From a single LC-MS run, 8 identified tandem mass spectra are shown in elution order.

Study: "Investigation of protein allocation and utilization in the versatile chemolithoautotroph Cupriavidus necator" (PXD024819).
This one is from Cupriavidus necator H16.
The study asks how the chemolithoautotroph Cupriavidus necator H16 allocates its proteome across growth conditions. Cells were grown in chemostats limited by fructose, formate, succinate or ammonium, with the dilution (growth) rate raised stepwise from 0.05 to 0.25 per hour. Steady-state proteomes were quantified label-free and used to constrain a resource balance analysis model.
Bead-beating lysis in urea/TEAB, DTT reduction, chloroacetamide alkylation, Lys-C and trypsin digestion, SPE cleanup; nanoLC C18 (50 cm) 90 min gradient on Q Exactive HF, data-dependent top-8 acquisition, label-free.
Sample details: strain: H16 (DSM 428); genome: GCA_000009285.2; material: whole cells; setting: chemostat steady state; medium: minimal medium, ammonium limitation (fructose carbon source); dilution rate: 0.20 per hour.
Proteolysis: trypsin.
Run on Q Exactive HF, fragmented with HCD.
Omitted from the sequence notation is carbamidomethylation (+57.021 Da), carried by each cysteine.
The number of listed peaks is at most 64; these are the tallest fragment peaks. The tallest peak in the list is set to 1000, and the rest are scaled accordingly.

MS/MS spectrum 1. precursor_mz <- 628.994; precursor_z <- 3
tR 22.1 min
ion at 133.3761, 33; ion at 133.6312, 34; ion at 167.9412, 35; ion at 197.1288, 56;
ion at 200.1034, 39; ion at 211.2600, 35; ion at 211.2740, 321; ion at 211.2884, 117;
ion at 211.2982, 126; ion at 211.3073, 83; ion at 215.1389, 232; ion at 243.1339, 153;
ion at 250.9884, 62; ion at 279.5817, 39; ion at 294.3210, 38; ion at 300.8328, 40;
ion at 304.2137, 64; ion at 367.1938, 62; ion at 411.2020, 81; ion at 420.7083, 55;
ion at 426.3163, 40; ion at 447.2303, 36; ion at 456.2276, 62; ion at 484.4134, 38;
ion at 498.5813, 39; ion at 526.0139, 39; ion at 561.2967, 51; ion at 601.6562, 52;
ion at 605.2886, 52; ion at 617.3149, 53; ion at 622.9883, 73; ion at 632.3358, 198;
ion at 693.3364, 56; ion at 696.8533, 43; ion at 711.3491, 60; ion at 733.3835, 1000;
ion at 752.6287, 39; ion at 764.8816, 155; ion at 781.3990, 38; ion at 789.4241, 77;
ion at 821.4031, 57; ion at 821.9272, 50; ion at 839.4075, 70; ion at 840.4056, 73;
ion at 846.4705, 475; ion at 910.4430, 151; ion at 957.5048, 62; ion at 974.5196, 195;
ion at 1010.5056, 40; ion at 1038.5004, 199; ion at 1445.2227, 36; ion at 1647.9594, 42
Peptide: EILHAM[Oxidation]QAQITAEREK selected as M+1 (near certain)
Elemental formula: C79H134N24O27S
Intensity explained: 65%
Peaks accounted for:
200.1034,QA internal
215.1389,a2
243.1339,b2
367.1938,y6++
411.2020,b7-H2O++
561.2967,y4
622.9883,prec-NH3+++
632.3358,y5
693.3364,b6-H2O
711.3491,b6
733.3835,y6
764.8816,y13++
821.4031,b7-H2O
839.4075,b7
840.4056,b7 13C
846.4705,y7
910.4430,b8
957.5048,y8-NH3
974.5196,y8
1010.5056,a9
1038.5004,b9

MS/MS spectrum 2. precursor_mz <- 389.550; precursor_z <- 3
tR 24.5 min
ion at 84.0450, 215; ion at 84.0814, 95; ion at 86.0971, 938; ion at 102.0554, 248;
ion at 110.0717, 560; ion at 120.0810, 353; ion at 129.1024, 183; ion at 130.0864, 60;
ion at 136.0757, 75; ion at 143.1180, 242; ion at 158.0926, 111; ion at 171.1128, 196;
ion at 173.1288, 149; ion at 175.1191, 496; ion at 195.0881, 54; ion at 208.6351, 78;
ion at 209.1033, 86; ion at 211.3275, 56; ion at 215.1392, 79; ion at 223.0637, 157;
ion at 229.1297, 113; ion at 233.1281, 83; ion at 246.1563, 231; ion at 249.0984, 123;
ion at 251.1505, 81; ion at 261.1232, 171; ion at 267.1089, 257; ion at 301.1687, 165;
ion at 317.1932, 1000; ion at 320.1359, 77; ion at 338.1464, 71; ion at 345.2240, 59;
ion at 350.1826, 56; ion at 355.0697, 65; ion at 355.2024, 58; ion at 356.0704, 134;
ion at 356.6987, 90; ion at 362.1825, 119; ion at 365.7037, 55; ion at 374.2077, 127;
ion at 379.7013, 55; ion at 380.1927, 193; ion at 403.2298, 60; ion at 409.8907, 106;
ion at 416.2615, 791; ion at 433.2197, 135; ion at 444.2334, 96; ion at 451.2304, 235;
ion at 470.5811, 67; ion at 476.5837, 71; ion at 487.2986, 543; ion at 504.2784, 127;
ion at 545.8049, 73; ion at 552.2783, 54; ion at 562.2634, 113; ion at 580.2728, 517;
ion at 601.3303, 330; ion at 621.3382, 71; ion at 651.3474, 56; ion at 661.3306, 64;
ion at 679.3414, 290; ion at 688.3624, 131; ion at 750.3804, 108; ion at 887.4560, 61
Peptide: EHLAEVAVAAR selected as M+1 (near certain)
Elemental formula: C50H84N16O16
Intensity explained: 68%
Peaks accounted for:
84.0450,immonium E-H2O
86.0971,immonium L/I
102.0554,a1
110.0717,immonium H
143.1180,VA-CO internal
158.0926,y1-NH3
171.1128,VA internal
175.1191,y1
208.6351,y4++
229.1297,y2-NH3
246.1563,y2
249.0984,b2-H2O
251.1505,HL internal
267.1089,b2
317.1932,y3
362.1825,b3-H2O
380.1927,b3
416.2615,y4
433.2197,b4-H2O
451.2304,b4
487.2986,y5
552.2783,a5
562.2634,b5-H2O
580.2728,b5
651.3474,a6
661.3306,b6-H2O
679.3414,b6
750.3804,b7

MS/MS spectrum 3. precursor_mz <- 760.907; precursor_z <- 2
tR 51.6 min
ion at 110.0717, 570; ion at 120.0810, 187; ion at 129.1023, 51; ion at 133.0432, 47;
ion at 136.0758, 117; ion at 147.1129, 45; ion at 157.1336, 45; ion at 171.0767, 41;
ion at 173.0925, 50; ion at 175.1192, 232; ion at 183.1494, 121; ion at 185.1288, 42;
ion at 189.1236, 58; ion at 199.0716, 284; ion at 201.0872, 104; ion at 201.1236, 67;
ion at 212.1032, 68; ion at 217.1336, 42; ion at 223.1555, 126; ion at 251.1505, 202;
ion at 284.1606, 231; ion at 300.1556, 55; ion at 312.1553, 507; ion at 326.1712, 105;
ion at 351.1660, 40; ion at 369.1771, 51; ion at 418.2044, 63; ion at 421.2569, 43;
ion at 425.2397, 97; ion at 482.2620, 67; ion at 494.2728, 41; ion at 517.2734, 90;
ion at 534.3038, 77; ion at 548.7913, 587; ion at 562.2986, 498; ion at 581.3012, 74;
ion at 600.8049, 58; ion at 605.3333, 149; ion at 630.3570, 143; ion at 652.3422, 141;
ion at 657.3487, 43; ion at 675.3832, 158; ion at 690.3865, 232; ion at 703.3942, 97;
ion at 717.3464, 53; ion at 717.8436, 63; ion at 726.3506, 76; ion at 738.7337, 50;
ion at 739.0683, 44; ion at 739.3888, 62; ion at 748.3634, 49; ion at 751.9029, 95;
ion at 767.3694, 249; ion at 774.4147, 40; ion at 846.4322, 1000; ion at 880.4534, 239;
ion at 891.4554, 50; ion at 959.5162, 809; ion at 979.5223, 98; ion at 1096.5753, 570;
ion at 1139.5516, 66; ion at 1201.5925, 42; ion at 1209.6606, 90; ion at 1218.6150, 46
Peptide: [Delta:H(2)C(2)]-DGLLHISEIVNER (very likely)
Intensity explained: 71%
Peaks accounted for:
110.0717,immonium H
171.0767,a2
175.1192,y1
199.0716,b2
201.1236,IS internal
223.1555,LH-CO internal
251.1505,LH internal
284.1606,a3
312.1553,b3
418.2044,y3
421.2569,GLLH internal
425.2397,b4
517.2734,y4
534.3038,a5
548.7913,y9++
562.2986,b5
605.3333,y10++
630.3570,y5
675.3832,b6
690.3865,y12++
751.9029,prec-H2O++
846.4322,y7
891.4554,b8
959.5162,y8
1096.5753,y9
1209.6606,y10

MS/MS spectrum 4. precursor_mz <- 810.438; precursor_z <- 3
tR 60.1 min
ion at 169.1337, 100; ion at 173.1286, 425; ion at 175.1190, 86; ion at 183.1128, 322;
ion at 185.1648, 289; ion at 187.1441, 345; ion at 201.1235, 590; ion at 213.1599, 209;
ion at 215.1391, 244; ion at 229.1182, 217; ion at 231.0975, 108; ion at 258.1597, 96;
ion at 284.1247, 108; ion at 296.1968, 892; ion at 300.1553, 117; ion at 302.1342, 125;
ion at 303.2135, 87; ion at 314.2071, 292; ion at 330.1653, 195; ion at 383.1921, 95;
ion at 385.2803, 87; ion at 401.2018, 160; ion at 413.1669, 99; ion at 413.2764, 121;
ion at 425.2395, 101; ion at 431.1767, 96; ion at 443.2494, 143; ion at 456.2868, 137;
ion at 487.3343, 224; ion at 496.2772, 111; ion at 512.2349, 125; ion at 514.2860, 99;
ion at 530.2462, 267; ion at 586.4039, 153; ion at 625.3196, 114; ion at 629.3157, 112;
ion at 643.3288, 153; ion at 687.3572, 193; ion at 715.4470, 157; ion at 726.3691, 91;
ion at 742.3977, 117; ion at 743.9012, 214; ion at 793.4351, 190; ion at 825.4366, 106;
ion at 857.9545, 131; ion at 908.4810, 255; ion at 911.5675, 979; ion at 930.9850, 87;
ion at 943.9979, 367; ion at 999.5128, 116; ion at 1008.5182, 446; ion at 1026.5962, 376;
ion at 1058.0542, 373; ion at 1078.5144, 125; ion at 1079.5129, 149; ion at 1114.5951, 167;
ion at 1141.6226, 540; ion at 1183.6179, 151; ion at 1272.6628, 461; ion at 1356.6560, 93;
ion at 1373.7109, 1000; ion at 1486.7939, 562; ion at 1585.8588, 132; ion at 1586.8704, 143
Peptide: VTIVEATEVITMDDPVEVALRK selected as M+1 (near certain)
Elemental formula: C106H182N26O36S
Intensity explained: 86%
Peaks accounted for:
173.1286,a2
183.1128,b2-H2O
185.1648,IV-CO internal
187.1441,TI-CO internal
201.1235,b2
213.1599,IV internal
215.1391,TI internal
229.1182,VE internal
231.0975,TE internal
284.1247,EAT-H2O internal
296.1968,b3-H2O
300.1553,VEA internal
302.1342,EAT internal
303.2135,y2
314.2071,b3
330.1653,TEV internal
385.2803,a4
401.2018,VEAT internal
413.2764,b4
425.2395,PVEV internal
431.1767,EATE internal
443.2494,TIVE internal
456.2868,y8++
487.3343,y4
496.2772,PVEVA internal
586.4039,y5
687.3572,y12++
715.4470,y6
743.9012,y13++
793.4351,y14++
825.4366,b8-H2O
857.9545,y15++
908.4810,y16++
911.5675,y8
943.9979,y17++
999.5128,y18-H2O++
1008.5182,y18++
1026.5962,y9
1058.0542,y19++
1114.5951,y20++
1141.6226,y10
1272.6628,y11
1373.7109,y12
1486.7939,y13
1585.8588,y14
1586.8704,y14 13C

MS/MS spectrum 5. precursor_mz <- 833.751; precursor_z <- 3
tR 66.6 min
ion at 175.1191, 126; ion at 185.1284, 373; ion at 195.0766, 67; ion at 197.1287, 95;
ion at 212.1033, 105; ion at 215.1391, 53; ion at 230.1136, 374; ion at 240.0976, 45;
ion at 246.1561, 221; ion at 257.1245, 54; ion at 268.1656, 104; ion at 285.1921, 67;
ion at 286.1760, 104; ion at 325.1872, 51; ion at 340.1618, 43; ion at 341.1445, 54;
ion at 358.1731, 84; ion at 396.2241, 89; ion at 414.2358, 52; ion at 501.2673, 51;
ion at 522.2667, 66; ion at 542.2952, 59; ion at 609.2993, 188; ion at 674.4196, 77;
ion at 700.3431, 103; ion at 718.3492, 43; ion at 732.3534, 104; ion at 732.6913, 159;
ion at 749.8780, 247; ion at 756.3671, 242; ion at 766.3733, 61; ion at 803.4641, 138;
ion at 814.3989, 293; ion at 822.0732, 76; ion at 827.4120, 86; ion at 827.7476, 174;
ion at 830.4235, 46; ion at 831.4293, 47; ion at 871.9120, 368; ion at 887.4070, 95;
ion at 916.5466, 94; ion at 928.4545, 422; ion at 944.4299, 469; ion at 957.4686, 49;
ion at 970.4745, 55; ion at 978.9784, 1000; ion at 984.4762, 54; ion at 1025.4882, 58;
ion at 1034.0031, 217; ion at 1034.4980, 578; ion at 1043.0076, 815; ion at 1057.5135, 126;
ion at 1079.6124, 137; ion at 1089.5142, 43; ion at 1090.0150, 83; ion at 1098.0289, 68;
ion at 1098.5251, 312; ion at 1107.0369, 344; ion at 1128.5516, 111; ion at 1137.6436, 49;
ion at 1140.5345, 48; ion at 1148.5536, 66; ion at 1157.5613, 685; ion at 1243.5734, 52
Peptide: ALTQQTLDEVRDALGMFSFEAR selected as M+1 (near certain)
Elemental formula: C108H172N30O36S
Intensity explained: 83%
Peaks accounted for:
175.1191,y1
185.1284,b2
197.1287,LT-H2O internal
212.1033,TQ-H2O internal
215.1391,LT internal
230.1136,TQ internal
246.1561,y2
257.1245,QQ internal
268.1656,b3-H2O
286.1760,b3
358.1731,y3-NH3
396.2241,b4-H2O
414.2358,b4
522.2667,y4
542.2952,b5
609.2993,y5
700.3431,y12++
749.8780,y13++
756.3671,y6
814.3989,y14++
827.4120,prec-H2O+++
827.7476,prec-NH3+++
871.9120,y15++
887.4070,y7
928.4545,y16++
944.4299,y8
978.9784,y17++
1034.0031,y18-H2O++
1034.4980,y18-NH3++
1043.0076,y18++
1057.5135,y9
1098.0289,y19-H2O++
1098.5251,y19-NH3++
1107.0369,y19++
1128.5516,y10
1148.5536,y20-H2O++
1157.5613,y20++
1243.5734,y11

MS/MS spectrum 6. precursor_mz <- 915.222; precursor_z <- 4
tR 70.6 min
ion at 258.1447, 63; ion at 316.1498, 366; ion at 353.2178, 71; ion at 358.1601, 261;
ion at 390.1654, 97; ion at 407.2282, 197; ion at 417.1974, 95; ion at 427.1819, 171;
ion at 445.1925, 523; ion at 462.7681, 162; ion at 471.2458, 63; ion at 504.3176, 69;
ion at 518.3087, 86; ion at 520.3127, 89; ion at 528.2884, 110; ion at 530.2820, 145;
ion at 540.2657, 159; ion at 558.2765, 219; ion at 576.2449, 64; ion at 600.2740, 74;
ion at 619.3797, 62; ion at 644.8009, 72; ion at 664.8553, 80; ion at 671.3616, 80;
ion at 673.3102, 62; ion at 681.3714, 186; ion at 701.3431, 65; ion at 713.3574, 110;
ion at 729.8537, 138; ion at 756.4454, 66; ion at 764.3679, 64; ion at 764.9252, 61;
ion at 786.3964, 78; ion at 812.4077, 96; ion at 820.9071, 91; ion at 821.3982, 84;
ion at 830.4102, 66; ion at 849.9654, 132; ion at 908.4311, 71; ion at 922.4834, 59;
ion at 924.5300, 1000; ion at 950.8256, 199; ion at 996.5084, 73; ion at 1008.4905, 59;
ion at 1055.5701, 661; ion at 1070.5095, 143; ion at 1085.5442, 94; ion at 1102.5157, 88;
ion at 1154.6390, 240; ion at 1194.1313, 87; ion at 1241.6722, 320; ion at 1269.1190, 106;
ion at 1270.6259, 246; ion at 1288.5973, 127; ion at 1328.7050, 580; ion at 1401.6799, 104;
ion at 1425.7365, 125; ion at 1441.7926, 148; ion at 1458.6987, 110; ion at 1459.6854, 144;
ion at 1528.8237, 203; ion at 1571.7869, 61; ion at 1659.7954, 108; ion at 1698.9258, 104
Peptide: SLDEILEQDARPYEWLGLSLSSVMPAHVIYPK selected as M+1 (near certain)
Elemental formula: C167H258N40O50S
Intensity explained: 74%
Peaks accounted for:
258.1447,GLS internal
316.1498,b3
358.1601,LDE internal
390.1654,PYE internal
407.2282,y3
417.1974,a4
427.1819,b4-H2O
445.1925,b4
462.7681,y8++
471.2458,LDEI internal
518.3087,PAHVI internal
520.3127,y4
528.2884,y9++
530.2820,a5
540.2657,b5-H2O
558.2765,b5
576.2449,PYEW internal
619.3797,y5
664.8553,y12++
671.3616,b6
681.3714,PAHVIY internal
756.4454,y6
821.3982,b14-H2O++
849.9654,y16++
924.5300,y8
1008.4905,b17++
1055.5701,y9
1154.6390,y10
1194.1313,y21++
1241.6722,y11
1270.6259,b11
1328.7050,y12
1441.7926,y13
1528.8237,y14
1659.7954,b14
1698.9258,y16

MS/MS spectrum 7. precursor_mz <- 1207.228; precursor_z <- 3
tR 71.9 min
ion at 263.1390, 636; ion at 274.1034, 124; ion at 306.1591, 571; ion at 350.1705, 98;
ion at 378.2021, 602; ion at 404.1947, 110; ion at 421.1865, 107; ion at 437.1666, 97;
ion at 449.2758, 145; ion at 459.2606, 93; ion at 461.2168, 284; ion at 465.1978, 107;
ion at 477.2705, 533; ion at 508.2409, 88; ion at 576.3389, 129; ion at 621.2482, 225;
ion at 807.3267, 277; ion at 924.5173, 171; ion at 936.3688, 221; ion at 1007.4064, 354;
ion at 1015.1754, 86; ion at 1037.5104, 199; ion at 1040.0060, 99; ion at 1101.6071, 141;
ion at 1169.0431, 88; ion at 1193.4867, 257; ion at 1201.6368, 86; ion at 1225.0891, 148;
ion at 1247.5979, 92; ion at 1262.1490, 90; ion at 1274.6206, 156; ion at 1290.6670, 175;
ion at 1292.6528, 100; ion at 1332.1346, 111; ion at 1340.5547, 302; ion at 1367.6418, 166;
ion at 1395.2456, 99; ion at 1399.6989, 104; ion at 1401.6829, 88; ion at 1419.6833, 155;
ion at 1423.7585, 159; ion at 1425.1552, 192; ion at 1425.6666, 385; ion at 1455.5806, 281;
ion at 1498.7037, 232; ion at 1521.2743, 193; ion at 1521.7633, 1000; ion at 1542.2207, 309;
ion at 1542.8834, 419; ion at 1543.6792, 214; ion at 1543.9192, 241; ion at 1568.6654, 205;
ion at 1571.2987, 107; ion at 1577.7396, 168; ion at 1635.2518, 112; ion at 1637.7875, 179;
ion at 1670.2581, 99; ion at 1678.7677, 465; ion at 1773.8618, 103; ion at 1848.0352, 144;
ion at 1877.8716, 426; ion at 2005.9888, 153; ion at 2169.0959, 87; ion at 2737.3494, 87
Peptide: YVSDASFDADVLQSDKPVLLDFWAEWCGPCK selected as M+1 (near certain)
Elemental formula: C164H236N38O51S2
Intensity explained: 47%
Peaks accounted for:
263.1390,b2
274.1034,SDA internal
350.1705,b3
404.1947,y3
461.2168,y4
465.1978,b4
621.2482,y5
807.3267,y6
936.3688,y7
1007.4064,y8
1193.4867,y9
1225.0891,y20++
1274.6206,y21++
1332.1346,y22++
1340.5547,y10
1367.6418,y23++
1425.1552,y24++
1425.6666,y24++ 13C
1455.5806,y11
1498.7037,y25++
1542.2207,y26++
1568.6654,y12
1577.7396,y27++
1635.2518,y28++
1670.2581,y29-NH3++
1678.7677,y29++
1877.8716,y15

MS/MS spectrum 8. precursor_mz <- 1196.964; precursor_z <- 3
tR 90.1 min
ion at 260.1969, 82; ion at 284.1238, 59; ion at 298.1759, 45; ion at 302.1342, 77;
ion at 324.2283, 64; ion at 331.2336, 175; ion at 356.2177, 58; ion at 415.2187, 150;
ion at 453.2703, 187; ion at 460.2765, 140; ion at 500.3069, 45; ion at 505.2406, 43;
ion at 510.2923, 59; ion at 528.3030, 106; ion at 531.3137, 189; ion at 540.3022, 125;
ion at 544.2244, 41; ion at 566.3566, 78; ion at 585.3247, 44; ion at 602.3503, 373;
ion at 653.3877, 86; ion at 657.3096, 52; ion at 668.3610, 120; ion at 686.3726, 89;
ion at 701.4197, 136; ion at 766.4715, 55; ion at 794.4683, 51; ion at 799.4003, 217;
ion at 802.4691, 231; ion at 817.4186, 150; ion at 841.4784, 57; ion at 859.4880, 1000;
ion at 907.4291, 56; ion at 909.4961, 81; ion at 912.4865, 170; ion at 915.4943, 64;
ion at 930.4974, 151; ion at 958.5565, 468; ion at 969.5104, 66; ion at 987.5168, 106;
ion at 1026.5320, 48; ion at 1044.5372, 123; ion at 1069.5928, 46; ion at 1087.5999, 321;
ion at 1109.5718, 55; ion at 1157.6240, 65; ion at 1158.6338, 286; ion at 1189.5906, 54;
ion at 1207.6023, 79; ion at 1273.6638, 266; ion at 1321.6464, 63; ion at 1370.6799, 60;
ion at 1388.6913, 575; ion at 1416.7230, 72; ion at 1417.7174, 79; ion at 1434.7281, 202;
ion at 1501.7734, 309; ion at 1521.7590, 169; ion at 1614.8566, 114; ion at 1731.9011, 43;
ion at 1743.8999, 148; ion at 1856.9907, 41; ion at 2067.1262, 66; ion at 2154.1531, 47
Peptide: ATELLGTMLGGYNISPLIELLDDAEVGTVAAEALK selected as M+1 (near certain)
Elemental formula: C159H263N37O54S
Intensity explained: 91%
Peaks accounted for:
260.1969,y2
284.1238,b3-H2O
298.1759,ISP internal
302.1342,b3
324.2283,PLI internal
331.2336,y3
356.2177,ELL internal
415.2187,b4
453.2703,PLIE internal
460.2765,y4
500.3069,a5
510.2923,b5-H2O
528.3030,b5
531.3137,y5
566.3566,PLIEL internal
585.3247,b6
602.3503,y6
668.3610,b7-H2O
686.3726,b7
701.4197,y7
799.4003,b8-H2O
802.4691,y8
817.4186,b8
841.4784,y9-H2O
859.4880,y9
912.4865,b9-H2O
930.4974,b9
958.5565,y10
969.5104,b10-H2O
987.5168,b10
1026.5320,b11-H2O
1044.5372,b11
1069.5928,y11-H2O
1087.5999,y11
1158.6338,y12
1189.5906,b12-H2O
1207.6023,b12
1273.6638,y13
1321.6464,b13
1370.6799,y14-H2O
1388.6913,y14
1416.7230,b14-H2O
1417.7174,b14-H2O 13C
1434.7281,b14
1501.7734,y15
1521.7590,b15
1614.8566,y16
1731.9011,b17
1743.8999,y17
1856.9907,y18
2067.1262,y20
2154.1531,y21